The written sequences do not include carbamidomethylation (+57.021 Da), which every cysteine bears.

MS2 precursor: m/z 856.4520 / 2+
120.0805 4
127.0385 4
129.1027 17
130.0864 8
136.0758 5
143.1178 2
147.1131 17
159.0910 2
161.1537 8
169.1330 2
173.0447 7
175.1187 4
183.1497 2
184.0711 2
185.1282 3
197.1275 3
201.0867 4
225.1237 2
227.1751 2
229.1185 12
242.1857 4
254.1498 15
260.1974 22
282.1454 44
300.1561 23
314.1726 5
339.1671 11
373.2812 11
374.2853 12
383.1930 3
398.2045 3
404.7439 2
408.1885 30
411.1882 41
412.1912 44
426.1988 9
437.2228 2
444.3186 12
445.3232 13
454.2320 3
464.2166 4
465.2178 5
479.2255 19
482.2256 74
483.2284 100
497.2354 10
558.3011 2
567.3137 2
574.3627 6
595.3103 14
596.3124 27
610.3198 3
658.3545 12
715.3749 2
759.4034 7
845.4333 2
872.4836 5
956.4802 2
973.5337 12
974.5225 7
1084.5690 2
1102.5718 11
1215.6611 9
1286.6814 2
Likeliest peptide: [Gln->pyro-Glu]-QINSALETLTPREEK
Conf.: 0.99
Modified residues: cyclisation to pyroglutamate on the N-terminus; Theoretical neutral mass: 1710.8788 Da; Bond coverage: 10 of 14; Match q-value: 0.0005; From protein: RNA polymerase sigma factor SigA (rpoD, A0A0K2G9K6); Location: 534-548; Order taken from the database: Q1-I2, P11-E14
Matched peaks: y1 (147.1131), y5 (658.3545), y6 (759.4034), y7 (872.4836), y8 (973.5337), y9 (1102.5718), y10 (1215.6611), b2 (225.1237), b3 (339.1671), b4 (426.1988), b5 (497.2354), b6 (610.3198), y1-H2O (129.1027), y1-NH3 (130.0864), y9-H2O (1084.5690), b4-H2O (408.1885), b5-H2O (479.2255), a2 (197.1275), a4 (398.2045), int(ALE) (314.1726)

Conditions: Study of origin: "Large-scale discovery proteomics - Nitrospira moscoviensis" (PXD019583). The sample was sourced from Nitrospira moscoviensis. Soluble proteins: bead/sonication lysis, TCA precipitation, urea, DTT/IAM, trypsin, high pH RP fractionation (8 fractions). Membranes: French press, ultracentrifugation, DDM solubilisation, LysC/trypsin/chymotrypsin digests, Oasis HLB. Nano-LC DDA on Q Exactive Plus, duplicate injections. Sample details: strain: M-1; genome: NZ_CP011801.1; material: cells; medium: NOB mineral salts medium with nitrite; setting: membrane bioreactor, steady state; extract: membrane protein fraction (DDM solubilised). Enzyme used for proteolysis: trypsin.